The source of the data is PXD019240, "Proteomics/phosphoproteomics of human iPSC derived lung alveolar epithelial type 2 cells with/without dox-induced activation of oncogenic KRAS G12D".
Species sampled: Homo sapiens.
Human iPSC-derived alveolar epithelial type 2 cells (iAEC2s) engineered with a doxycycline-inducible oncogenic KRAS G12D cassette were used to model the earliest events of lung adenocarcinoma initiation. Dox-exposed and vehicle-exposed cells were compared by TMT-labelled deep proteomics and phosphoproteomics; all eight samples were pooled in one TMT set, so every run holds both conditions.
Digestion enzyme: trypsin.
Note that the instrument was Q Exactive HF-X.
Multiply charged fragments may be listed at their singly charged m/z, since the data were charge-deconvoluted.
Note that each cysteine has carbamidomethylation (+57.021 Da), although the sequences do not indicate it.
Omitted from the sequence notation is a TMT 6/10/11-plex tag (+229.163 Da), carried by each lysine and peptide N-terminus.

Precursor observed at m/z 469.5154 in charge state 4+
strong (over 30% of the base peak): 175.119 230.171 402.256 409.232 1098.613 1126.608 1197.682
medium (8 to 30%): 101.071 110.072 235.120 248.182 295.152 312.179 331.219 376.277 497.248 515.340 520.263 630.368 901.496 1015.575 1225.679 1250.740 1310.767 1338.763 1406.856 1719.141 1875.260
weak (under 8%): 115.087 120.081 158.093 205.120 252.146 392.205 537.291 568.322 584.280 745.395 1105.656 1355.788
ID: TALDDRPQVLQPHR, 99%
Formula: C78[13C]4H136N25[15N]O24
Error: -0.0 ppm
Bond coverage: 12 of 13
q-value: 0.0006
From protein: Zinc finger and BTB domain-containing protein 21 (ZBTB21, Q9ULJ3)
Residues: 393-406
Neutral mass: 1874.032 Da
Order not fixed by the main ion series: P7-Q8
Labelled peaks:
1197.682 → a9
1126.608 → b8
409.232 → y3
175.119 → y1
230.171 → intact tag
1098.613 → a8
402.256 → b2
110.072 → imm(H)
630.368 → b4
1225.679 → b9
1310.767 → a10
520.263 → y4-NH3
312.179 → y2
101.071 → imm(Q)
901.496 → b6
235.120 → int PH
331.219 → b1
295.152 → y2-NH3
515.340 → b3
1338.763 → b10
497.248 → int DRPQ
745.395 → b5
205.120 → y3 2+
537.291 → y4
392.205 → y3-NH3
158.093 → y1-NH3